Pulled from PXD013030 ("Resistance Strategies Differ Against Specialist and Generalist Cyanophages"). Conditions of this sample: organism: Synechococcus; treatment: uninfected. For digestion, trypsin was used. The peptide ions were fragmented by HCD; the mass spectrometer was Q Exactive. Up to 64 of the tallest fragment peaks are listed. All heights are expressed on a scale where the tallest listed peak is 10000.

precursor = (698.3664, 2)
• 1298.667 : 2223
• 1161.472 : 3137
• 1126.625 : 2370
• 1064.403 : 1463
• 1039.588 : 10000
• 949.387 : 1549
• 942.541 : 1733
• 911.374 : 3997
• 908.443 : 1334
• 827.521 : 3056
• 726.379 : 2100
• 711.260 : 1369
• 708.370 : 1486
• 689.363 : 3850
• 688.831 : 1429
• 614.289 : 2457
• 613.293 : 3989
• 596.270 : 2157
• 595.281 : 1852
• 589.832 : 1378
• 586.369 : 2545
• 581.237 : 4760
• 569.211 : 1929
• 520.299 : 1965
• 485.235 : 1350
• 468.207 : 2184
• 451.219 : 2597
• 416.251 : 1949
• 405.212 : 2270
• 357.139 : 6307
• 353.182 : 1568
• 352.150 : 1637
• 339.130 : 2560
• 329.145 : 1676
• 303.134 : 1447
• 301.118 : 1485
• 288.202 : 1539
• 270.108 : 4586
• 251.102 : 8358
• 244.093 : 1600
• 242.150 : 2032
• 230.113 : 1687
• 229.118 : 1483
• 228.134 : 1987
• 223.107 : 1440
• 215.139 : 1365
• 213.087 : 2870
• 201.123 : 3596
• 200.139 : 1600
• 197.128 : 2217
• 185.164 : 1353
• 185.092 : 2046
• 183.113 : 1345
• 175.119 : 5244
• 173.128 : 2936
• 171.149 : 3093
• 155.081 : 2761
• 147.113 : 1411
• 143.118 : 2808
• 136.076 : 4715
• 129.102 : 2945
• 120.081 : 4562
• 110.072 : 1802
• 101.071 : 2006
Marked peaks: 101.071: imm Q; 155.081: b2; 175.119: y1; 270.108: b3; 288.202: y2; 329.145: a4; 339.130: b4-H2O; 357.139: b4; 520.299: y9++; 586.369: y5; 689.363: precursor-H2O++; 942.541: y8; 1039.588: y9; 1126.625: y10; 1298.667: y12
Peptide call: PGDSPDQLNALIR [0.99]
Calculated mass: 1394.7154 Da
Precursor error: +2.0 ppm
Intensity explained: 31%
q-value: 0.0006
Observed mass: 1394.718 Da
Cleavage: one end was not made by the enzyme